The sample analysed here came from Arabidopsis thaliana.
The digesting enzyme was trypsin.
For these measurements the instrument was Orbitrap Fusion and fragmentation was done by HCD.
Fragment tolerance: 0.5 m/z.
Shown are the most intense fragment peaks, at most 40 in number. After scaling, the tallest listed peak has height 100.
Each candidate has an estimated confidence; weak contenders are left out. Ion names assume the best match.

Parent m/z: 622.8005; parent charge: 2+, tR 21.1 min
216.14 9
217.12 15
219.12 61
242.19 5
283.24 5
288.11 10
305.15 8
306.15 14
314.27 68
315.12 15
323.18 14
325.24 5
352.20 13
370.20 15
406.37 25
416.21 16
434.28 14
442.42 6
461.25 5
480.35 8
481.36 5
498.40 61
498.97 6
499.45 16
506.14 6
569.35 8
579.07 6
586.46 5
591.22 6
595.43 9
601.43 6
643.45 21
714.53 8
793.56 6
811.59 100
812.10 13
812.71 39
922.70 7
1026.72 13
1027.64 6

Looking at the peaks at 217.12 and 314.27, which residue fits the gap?
They sit 97.15 apart, and that matches proline (P) (residue mass 97.05).

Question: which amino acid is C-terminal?
The residue is threonine (T).

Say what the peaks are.
217.12	y2 +PT
314.27	y3 +P
442.42	y4 +K
586.46	y6 +GS
643.45	y7 +G
714.53	y8 +A
811.59	y9 +P
1026.72	y11 +SQ
219.12	b2 +M(+15.99)A
306.15	b3 +S
434.28	b4 +Q
569.35	y6-NH3
793.56	y9-H2O
922.70	y10-NH3
288.11	b3-H2O
416.21	b4-H2O
406.37	y9²⁺ or a4
1027.64	y11+i

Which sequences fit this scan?
M(+15.99)ASQPAGGSKPPT (99%)

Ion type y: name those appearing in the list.
y2, y3, y4, y6, y7, y8, y9 and y11.